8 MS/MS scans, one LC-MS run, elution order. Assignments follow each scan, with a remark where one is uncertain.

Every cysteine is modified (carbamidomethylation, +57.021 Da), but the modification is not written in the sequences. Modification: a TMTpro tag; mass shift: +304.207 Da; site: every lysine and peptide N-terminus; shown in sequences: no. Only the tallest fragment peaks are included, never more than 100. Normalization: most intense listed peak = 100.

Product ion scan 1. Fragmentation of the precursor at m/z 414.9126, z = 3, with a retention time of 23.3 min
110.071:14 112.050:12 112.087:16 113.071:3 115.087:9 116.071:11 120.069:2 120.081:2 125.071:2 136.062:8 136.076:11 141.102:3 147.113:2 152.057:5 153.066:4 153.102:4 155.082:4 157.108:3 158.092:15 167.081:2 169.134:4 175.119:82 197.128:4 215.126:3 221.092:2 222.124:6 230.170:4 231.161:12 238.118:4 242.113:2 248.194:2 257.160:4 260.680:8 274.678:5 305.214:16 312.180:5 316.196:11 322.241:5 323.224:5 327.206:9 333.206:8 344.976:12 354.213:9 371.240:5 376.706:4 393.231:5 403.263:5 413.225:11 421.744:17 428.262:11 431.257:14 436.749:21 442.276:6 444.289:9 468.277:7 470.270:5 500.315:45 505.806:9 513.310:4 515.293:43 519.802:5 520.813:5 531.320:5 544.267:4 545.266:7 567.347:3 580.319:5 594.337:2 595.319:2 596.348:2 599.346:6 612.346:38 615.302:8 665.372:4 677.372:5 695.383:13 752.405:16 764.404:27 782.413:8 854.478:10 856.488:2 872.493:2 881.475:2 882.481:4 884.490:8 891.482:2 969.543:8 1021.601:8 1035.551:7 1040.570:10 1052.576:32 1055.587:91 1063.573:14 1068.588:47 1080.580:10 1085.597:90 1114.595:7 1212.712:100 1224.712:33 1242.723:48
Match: RST[-18.0106]PSGPVR
Confidence: 75%
Alternative assignments: RS[-18.0106]TPSGPVR (15%)
Measured neutral mass: 1241.716 Da
What each peak is under the best match:
- 112.087: imm R-NH3
- 157.108: y1-H2O
- 158.092: y1-NH3
- 175.119: y1
- 231.161: b1 2+
- 242.113: int PSG
- 257.160: y2-NH3
- 274.678: b2 2+
- 305.214: whole tag
- 316.196: b3 2+
- 354.213: y3-NH3
- 371.240: y3
- 428.262: y4
- 436.749: b6 2+
- 515.293: y5
- 531.320: b2-NH3
- 594.337: y6-H2O
- 595.319: y6-NH3
- 612.346: y6
- 677.372: y7-H2O
- 695.383: y7
- 764.404: y8-H2O
- 782.413: y8
- 854.478: b6-H2O
- 872.493: b6
- 969.543: b7
- 1242.723: precursor

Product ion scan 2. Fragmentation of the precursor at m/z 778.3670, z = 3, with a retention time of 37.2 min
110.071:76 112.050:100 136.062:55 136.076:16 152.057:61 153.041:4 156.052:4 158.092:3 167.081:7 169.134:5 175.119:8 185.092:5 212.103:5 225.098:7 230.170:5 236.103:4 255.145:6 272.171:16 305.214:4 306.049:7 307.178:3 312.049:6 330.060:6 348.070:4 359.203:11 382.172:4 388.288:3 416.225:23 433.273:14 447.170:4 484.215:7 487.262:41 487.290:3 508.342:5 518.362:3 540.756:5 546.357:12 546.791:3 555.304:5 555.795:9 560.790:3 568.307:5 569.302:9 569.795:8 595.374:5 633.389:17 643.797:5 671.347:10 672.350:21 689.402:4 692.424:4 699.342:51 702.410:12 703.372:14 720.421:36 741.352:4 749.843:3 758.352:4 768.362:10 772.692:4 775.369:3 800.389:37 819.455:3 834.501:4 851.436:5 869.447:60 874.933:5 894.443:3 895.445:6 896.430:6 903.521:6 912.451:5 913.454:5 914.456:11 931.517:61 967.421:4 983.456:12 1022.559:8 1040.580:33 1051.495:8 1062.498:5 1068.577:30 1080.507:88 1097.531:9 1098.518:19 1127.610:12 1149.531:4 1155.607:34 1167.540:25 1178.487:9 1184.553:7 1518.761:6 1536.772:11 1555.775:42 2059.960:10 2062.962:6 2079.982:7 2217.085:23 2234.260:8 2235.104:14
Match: QLSSPNHSPS[+79.9663]QSPN[+0.9840]QSPR
Confidence: 90%
Molecular formula: C87[13C]7H151N28[15N]2O37P
Measured neutral mass: 2332.079 Da
Order taken from the database: P5-N6, P9-S12, P13-N14
What each peak is:
- 110.071: imm H
- 158.092: y1-NH3
- 167.081: int SP-H2O
- 175.119: y1
- 185.092: int SP
- 212.103: int PN
- 225.098: int HS
- 255.145: y2-NH3
- 272.171: y2
- 305.214: whole tag
- 359.203: y3
- 433.273: b1
- 487.262: y4
- 518.362: a2
- 540.756: y10-H3PO4 2+
- 546.357: b2
- 569.302: b8-H2O 2+
- 569.795: b8-NH3 2+
- 633.389: b3
- 692.424: a4
- 699.342: y6
- 702.410: b4-H2O
- 720.421: b4
- 758.352: y14-H3PO4 2+
- 768.362: y7-H2O
- 772.692: precursor-NH3 3+
- 874.933: b14-H3PO4 2+
- 896.430: y8-H2O
- 903.521: a6
- 931.517: b6
- 983.456: y9-H3PO4
- 1040.580: a7
- 1068.577: b7
- 1080.507: y10-H3PO4
- 1127.610: a8
- 1155.607: b8
- 1167.540: y11-H3PO4
- 1178.487: y10
- 1536.772: b12-H3PO4

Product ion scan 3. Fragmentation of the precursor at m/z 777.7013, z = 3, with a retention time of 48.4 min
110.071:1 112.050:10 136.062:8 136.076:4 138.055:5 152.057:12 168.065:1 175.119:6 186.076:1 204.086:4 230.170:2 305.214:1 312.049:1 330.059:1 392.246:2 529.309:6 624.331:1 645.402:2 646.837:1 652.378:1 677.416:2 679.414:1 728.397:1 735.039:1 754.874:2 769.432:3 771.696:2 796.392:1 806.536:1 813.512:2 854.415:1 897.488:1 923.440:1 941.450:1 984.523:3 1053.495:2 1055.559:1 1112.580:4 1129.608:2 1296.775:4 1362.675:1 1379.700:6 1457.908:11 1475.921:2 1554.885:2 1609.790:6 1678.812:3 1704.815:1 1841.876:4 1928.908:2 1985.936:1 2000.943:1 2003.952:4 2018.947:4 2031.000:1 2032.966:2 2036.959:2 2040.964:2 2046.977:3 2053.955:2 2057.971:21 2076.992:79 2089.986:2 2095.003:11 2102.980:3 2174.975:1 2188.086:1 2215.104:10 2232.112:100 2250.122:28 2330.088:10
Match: SYS[+79.9663]TESYGASQTRPVSAR
Confidence: 60%
Alternative assignments: SYST[+79.9663]ESYGASQTRPVSAR (30%)
Measured neutral mass: 2330.082 Da
What each peak is under the best match:
- 136.076: imm Y
- 175.119: y1
- 305.214: whole tag
- 392.246: b1
- 529.309: y5
- 624.331: b3-H3PO4
- 646.837: y12 2+
- 754.874: y14 2+
- 769.432: y7-NH3
- 771.696: precursor-H2O 3+
- 796.392: y15-H2O 2+
- 854.415: b5-H3PO4
- 897.488: y8-NH3
- 941.450: b6-H3PO4
- 984.523: y9-NH3
- 1055.559: y10-NH3
- 1112.580: y11-NH3
- 1129.608: y11
- 1362.675: y13-NH3
- 1379.700: y13
- 1609.790: y15
- 1678.812: y16-H3PO4
- 1704.815: b13-H3PO4
- 1841.876: y17-H3PO4

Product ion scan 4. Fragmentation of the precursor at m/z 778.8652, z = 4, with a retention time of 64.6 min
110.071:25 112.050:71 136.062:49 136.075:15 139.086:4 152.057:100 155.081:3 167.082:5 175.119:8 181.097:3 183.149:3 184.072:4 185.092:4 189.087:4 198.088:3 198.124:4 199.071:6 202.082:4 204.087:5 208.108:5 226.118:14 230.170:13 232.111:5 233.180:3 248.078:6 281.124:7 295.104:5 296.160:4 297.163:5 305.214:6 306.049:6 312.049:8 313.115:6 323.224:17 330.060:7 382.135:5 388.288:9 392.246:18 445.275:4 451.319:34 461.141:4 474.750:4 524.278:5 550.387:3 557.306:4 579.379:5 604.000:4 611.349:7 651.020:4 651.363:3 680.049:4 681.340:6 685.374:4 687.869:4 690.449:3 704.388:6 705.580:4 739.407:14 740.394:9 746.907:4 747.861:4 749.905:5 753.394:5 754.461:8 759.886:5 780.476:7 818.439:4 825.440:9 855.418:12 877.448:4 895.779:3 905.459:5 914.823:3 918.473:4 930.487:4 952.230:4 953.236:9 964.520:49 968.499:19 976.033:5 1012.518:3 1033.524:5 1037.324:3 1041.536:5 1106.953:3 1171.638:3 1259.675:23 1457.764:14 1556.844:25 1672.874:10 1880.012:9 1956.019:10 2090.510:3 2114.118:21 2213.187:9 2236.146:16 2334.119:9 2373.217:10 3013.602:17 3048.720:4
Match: SPSQNSQQSFDSSS[+79.9663]PPTPQCQK as its M+2 isotope
Confidence: 40%
Alternative assignments: SPSQNSQQS[+79.9663]FDSSSPPTPQCQK as its M+2 isotope (20%); SPSQNSQQSFDS[+79.9663]SSPPTPQCQK as its M+2 isotope (15%); SPSQNSQQSFDSS[+79.9663]SPPTPQCQK as its M+2 isotope (10%); something unlisted (15%)
Measured neutral mass: 3111.432 Da (M+2 peak)
What each peak is under the best match:
- 305.214: whole tag
- 392.246: b1
- 451.319: y1
- 524.278: y6-H2O 2+
- 579.379: y2
- 704.388: b4
- 739.407: y3
- 818.439: b5
- 905.459: b6
- 964.520: y5
- 1033.524: b7
- 1259.675: y8

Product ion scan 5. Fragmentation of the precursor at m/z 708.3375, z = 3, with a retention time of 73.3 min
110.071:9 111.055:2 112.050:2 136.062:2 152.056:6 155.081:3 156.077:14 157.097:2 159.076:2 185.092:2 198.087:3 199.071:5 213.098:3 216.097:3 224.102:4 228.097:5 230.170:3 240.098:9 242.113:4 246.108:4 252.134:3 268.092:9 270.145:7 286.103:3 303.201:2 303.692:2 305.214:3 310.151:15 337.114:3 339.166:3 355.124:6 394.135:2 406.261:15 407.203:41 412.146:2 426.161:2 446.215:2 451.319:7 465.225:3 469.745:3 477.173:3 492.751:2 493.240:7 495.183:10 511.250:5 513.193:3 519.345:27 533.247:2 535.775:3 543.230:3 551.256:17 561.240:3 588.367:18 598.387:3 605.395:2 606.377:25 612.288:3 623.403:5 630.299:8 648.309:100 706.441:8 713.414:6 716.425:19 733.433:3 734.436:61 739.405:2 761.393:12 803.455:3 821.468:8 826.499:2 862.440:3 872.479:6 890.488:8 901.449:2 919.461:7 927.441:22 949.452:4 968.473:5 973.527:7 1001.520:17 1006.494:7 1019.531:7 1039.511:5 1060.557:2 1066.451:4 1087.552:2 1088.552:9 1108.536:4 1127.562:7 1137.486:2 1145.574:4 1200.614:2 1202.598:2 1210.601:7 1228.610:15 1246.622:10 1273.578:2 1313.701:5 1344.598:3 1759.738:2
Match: TLSQSS[+79.9663]ESGTLPSGPPGH
Confidence: 98%
Molecular formula: C80[13C]7H141N22[15N]2O35P
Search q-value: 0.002
Measured neutral mass: 2121.991 Da
Peptide ends: one end was not made by the enzyme
Order taken from the database: S6-E7, S13-G14
What each peak is:
- 110.071: imm H
- 155.081: int GP
- 156.077: y1
- 157.097: int PS-CO
- 159.076: int GT
- 185.092: int PS
- 198.087: int SQ-H2O
- 213.098: y2
- 216.097: int SQ
- 224.102: int PSG-H2O
- 228.097: int SGT-H2O
- 242.113: int PSG
- 246.108: int SGT
- 252.134: int GPP
- 305.214: whole tag
- 310.151: y3
- 339.166: int PSGP
- 406.261: b1
- 407.203: y4
- 493.240: int PSGPPG
- 519.345: b2
- 533.247: y6-H2O
- 551.256: y6
- 588.367: b3-H2O
- 606.377: b3
- 630.299: y7-H2O
- 648.309: y7
- 706.441: a4
- 716.425: b4-H2O
- 734.436: b4
- 761.393: y8
- 803.455: b5-H2O
- 821.468: b5
- 862.440: y9
- 890.488: b6-H3PO4
- 901.449: y10-H2O
- 919.461: y10
- 1006.494: y11
- 1019.531: b7-H3PO4
- 1344.598: b10-H2O

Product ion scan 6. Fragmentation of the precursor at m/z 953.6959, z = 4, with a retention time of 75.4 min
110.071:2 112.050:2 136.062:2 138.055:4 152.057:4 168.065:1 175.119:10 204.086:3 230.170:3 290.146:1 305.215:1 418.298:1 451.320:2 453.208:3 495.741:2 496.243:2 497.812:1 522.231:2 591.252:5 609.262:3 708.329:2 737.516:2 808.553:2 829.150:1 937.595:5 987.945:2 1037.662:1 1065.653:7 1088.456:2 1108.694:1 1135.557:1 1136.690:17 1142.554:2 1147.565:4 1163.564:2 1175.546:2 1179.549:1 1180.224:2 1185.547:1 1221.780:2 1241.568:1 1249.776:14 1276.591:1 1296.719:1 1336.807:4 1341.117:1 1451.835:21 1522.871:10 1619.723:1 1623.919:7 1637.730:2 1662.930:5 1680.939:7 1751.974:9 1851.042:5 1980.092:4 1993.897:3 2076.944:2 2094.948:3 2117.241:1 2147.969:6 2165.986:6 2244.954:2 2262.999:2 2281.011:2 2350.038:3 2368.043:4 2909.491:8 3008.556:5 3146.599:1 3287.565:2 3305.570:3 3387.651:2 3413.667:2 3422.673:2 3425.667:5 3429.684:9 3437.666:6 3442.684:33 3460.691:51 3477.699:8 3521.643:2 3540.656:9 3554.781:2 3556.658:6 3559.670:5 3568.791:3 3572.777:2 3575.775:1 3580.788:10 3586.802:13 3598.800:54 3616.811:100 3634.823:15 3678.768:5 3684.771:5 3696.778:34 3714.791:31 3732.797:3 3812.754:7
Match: KAEGAALSN[+0.9840]AT[+79.9663]GAVESTSQAGDRGSVSS[+79.9663]YDR
Confidence: 90%
Molecular formula: C138[13C]14H251N41[15N]4O64P2
Measured neutral mass: 3810.754 Da
Order taken from the database: T11-S28
What each peak is:
- 175.119: y1
- 290.146: y2
- 305.215: whole tag
- 453.208: y3
- 497.812: b4 2+
- 522.231: y4-H3PO4
- 609.262: y5-H3PO4
- 708.329: y6-H3PO4
- 737.516: b1
- 808.553: b2
- 937.595: b3
- 1037.662: a5
- 1065.653: b5
- 1088.456: y9-H2O
- 1108.694: a6
- 1136.690: b6
- 1221.780: a7
- 1249.776: b7
- 1336.807: b8
- 1451.835: b9
- 1522.871: b10
- 1662.930: b12-H3PO4

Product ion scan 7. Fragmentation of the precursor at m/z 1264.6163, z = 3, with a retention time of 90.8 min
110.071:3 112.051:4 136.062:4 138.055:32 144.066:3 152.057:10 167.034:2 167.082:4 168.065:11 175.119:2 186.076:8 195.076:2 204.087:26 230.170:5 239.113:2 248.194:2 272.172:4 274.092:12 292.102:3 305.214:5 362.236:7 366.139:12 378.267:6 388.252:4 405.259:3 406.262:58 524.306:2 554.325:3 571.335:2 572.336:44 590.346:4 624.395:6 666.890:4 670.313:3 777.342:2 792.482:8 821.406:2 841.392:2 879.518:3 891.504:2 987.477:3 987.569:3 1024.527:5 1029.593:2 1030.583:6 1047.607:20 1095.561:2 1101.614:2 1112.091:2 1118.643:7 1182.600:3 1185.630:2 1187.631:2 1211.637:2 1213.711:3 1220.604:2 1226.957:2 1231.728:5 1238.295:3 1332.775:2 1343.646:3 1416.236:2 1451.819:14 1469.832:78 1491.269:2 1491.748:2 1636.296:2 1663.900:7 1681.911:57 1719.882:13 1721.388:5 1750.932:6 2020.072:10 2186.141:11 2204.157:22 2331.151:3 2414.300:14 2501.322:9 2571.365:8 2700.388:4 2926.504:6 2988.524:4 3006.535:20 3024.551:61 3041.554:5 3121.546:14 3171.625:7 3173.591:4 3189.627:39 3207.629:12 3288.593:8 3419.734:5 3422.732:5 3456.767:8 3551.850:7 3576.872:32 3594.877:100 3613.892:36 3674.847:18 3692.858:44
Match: TPS[+79.9663]PPEEAS[+79.9663]PLPSPTASPNHTLAPASPAPVRPR as its M+1 isotope
Confidence: 75%
Alternative assignments: TPS[+79.9663]PPEEASPLPS[+79.9663]PTASPNHTLAPASPAPVRPR as its M+1 isotope (15%); something unlisted (10%)
Measured neutral mass: 3790.827 Da (M+1 peak)
What each peak is under the best match:
- 110.071: imm H
- 175.119: y1
- 239.113: int HT
- 272.172: y2
- 305.214: whole tag
- 378.267: a1
- 406.262: b1
- 524.306: y10 2+
- 572.336: b3-H3PO4
- 624.395: y5
- 666.890: y13 2+
- 670.313: b3
- 792.482: y7
- 879.518: y8
- 1024.527: b7-H3PO4
- 1029.593: y10-H2O
- 1030.583: y10-NH3
- 1047.607: y10
- 1095.561: b8-H3PO4
- 1101.614: y11-NH3
- 1118.643: y11
- 1213.711: y12-H2O
- 1231.728: y12
- 1332.775: y13
- 1451.819: y14-H2O
- 1469.832: y14
- 1663.900: y16-NH3
- 1750.932: y17-NH3
- 2020.072: y20-NH3
- 2204.157: y22-NH3
- 2414.300: y24-NH3
- 2571.365: y26-H3PO4
- 2926.504: y29-H3PO4
- 3121.546: y30

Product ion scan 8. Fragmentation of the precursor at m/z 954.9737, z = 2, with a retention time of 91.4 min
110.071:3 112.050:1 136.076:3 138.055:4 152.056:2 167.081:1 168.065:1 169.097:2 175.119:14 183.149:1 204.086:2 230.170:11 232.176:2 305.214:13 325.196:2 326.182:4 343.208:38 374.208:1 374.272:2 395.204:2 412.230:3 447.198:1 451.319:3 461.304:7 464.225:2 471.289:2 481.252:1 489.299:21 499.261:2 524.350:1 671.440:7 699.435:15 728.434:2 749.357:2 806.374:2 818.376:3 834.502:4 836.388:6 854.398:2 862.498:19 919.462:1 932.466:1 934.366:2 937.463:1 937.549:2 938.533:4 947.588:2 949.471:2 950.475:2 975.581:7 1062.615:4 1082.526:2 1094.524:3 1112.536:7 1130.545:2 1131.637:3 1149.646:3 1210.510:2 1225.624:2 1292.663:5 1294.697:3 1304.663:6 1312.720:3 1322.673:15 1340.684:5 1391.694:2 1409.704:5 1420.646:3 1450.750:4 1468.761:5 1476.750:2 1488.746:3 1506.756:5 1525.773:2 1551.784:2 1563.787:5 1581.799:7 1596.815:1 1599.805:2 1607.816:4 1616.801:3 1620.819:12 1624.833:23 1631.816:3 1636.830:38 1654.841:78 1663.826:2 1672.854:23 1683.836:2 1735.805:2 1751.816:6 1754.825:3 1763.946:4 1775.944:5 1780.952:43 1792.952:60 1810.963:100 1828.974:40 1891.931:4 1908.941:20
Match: PSPIYISSYSS[+79.9663]PAR
Confidence: 95%
Molecular formula: C77[13C]7H131N18[15N]2O28P
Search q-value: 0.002
Measured neutral mass: 1907.933 Da
Order taken from the database: P1-S2, P3-I4, S10-S11, P12-A13
What each peak is:
- 136.076: imm Y
- 175.119: y1
- 305.214: whole tag
- 325.196: y3-H2O
- 326.182: y3-NH3
- 343.208: y3
- 374.208: int PIY
- 374.272: a1
- 412.230: y4-H3PO4
- 461.304: a2
- 471.289: b2-H2O
- 489.299: b2
- 499.261: y5-H3PO4
- 671.440: a4
- 699.435: b4
- 749.357: y7-H3PO4
- 834.502: a5
- 836.388: y8-H3PO4
- 862.498: b5
- 934.366: y8
- 947.588: a6
- 949.471: y9-H3PO4
- 950.475: y9-H3PO4 13C
- 975.581: b6
- 1062.615: b7
- 1112.536: y10-H3PO4
- 1131.637: b8-H2O
- 1149.646: b8
- 1210.510: y10
- 1225.624: y11-H3PO4
- 1294.697: b9-H2O
- 1312.720: b9
- 1322.673: y12-H3PO4
- 1409.704: y13-H3PO4
- 1420.646: y12
- 1468.761: b11-H3PO4
- 1908.941: precursor

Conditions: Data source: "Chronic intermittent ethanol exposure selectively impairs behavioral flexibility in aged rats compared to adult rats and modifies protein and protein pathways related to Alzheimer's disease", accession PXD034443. Source organism: Rattus norvegicus. Sample conditions: material: hippocampus; time: young adult (8 weeks old at start); extract: phosphopeptide enrichment; tmt mix: ethanol gavage and water gavage rats; fraction: 10. Cleavage enzyme: trypsin. Measurements were performed with Q Exactive HF as the instrument.